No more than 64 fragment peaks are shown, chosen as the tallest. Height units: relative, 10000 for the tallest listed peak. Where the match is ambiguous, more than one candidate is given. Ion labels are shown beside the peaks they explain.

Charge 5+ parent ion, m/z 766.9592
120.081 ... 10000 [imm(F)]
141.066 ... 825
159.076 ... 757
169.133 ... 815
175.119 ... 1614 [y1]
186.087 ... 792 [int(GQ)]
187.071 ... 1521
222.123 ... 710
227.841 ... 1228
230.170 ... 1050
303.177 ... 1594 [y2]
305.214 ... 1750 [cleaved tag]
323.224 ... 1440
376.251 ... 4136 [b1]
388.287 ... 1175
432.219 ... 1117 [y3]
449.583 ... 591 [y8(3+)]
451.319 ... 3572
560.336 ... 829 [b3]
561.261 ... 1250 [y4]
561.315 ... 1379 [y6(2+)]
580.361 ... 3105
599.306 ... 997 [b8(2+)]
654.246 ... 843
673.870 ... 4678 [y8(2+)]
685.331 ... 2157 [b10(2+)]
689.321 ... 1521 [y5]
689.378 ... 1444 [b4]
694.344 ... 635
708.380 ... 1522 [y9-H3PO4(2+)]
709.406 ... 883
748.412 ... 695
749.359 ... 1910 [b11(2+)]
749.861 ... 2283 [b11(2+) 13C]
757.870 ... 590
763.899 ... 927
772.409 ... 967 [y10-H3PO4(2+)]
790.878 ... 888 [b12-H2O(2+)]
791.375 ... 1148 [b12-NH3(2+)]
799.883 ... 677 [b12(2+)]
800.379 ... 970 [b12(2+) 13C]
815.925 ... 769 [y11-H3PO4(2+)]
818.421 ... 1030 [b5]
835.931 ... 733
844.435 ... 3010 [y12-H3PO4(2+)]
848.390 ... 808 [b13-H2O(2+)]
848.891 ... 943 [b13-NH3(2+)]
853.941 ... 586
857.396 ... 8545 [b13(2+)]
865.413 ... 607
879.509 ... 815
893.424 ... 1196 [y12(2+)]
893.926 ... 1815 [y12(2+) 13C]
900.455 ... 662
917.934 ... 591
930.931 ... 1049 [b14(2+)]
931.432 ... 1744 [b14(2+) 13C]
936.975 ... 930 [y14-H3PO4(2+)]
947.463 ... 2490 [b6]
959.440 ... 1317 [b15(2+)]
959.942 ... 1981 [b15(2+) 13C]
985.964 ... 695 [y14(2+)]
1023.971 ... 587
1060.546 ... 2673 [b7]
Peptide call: (+304.21)-APSEEELHGDQTDFGQGSQS(+79.97)PQK(+304.21)QEEQR
Confidence: very strong, 98%
Modifications: a TMTpro tag on the N-terminus, phosphorylation on S20 and a TMTpro tag on K23; Molecular formula: C144[13C]14H247N42[15N]4O62P; Calculated mass: 3829.7678 Da; Matched intensity: 75%; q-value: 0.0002; Taxon: Homo sapiens; Observed mass: 3829.760 Da

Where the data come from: Biological source: Homo sapiens. Conditions of this sample: method: TMTpro 18-plex, Orbitrap HCD MS2. Proteolytic enzyme: trypsin. Fragmentation: HCD.